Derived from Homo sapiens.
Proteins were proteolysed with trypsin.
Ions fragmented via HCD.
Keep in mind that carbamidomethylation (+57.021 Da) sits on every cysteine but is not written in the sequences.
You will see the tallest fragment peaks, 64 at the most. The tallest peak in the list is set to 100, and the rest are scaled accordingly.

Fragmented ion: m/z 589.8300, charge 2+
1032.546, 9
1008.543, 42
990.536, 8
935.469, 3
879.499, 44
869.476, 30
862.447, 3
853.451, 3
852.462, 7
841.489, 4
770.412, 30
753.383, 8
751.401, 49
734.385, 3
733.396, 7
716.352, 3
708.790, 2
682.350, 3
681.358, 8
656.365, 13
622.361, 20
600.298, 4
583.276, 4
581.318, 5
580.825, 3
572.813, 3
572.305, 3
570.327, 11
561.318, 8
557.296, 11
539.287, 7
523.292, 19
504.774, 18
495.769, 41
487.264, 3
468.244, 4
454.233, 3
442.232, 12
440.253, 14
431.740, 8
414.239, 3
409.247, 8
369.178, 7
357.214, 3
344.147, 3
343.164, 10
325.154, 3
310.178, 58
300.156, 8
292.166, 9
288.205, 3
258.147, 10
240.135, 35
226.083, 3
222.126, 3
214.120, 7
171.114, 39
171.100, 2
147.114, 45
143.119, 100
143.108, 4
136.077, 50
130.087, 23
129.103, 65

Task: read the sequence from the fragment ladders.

The precursor m/z of 589.8300 at charge 2+ translates to a neutral mass of 1177.645 Da.

y ions: C-terminus first, starting mass water plus a proton (19.018):
y1 147.114: +128.096 = K
y2 310.178: +163.064 = Y
y3 409.247: +99.069 = V
y4 523.292: +114.045 = N
y5 622.361: +99.069 = V
y6 751.401: +129.040 = E
y7 879.499: +128.098 = K
y8 1008.543: +129.044 = E
From: last y ion; to: whole peptide (MH+); difference: 170.11 = maybe A + V, or G + L/I; order not shown

The b series goes from the N-terminus, and its starting value is a proton (1.007):
b2 171.114: +170.107 = maybe A + V, or G + L/I; order not shown
b3 300.156: +129.042 = E
b5 557.296: +257.140 = maybe E + K, or R + T; order not shown
b6 656.365: +99.069 = V
b7 770.412: +114.047 = N
b8 869.476: +99.064 = V
b9 1032.546: +163.070 = Y
Gap from the last b ion to MH+ - H2O: 128.10 = K

Putting the steps together: {170.107}EKEVNVYK. This is not a full sequence.

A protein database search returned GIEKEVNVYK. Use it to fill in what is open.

170.107 Da is GI, whose residues add up to 170.106.
Total: 1177.634 Da calculated, 1177.645 Da from the precursor.

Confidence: 99%
Assignments: 129.103 = y1-H2O, 130.087 = y1-NH3, 136.077 = Y immonium, 143.119 = a2, 147.114 = y1, 171.114 = b2, 214.120 = internal VN, 240.135 = internal EK-H2O, 258.147 = internal EK, 292.166 = y2-H2O, 300.156 = b3, 310.178 = y2, 325.154 = internal EVN-H2O, 343.164 = internal EVN, 357.214 = internal KEV, 409.247 = y3, 431.740 = y7-NH3²⁺, 440.253 = y7²⁺, 442.232 = internal EVNV, 495.769 = y8-H2O²⁺, 504.774 = y8²⁺, 523.292 = y4, 539.287 = b5-H2O, 557.296 = b5, 561.318 = y9²⁺, 580.825 = p-H2O²⁺, 581.318 = p-NH3²⁺, 622.361 = y5, 656.365 = b6, 733.396 = y6-H2O, 751.401 = y6, 753.383 = b7-NH3, 770.412 = b7, 869.476 = b8, 879.499 = y7, 990.536 = y8-H2O, 1008.543 = y8, 1032.546 = b9